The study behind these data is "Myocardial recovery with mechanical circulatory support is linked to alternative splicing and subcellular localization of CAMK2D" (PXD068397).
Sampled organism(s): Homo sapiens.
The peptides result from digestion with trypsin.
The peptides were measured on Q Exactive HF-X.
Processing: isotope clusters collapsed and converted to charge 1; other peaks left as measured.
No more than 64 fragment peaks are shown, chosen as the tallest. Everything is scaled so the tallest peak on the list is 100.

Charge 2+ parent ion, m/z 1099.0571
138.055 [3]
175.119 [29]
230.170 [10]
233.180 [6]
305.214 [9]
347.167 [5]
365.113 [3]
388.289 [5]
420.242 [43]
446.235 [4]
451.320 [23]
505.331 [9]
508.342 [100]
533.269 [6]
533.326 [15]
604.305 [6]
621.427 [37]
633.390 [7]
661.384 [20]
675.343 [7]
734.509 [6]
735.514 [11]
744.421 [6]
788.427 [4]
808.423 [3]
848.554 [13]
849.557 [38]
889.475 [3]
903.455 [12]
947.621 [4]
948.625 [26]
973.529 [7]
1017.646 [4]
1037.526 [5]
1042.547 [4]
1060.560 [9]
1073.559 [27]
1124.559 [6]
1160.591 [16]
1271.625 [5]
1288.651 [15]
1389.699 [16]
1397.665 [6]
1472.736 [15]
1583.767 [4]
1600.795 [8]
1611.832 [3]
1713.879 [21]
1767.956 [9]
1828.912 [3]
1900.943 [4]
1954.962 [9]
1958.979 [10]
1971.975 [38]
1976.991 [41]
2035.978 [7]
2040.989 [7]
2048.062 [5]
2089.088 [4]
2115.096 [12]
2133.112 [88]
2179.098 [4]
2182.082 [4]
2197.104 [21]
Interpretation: [TMTpro]-DIQMTQSPSTLSASVGDR
Match confidence: highly likely
Formula: C84[13C]7H154N24[15N]2O34S
Precursor error: -0.9 ppm
Intensity explained: 19%
Backbone bonds with an ion: 8 of 17
Order taken from the database: M4-S12, G16-D17
Identified fragments:
mz,ion
420.242,b1
175.119,y1
2197.104,prec
661.384,b3
533.326,b2
505.331,a2
305.214,cleaved tag
633.390,a3
604.305,y6
533.269,y5
347.167,y3
446.235,y4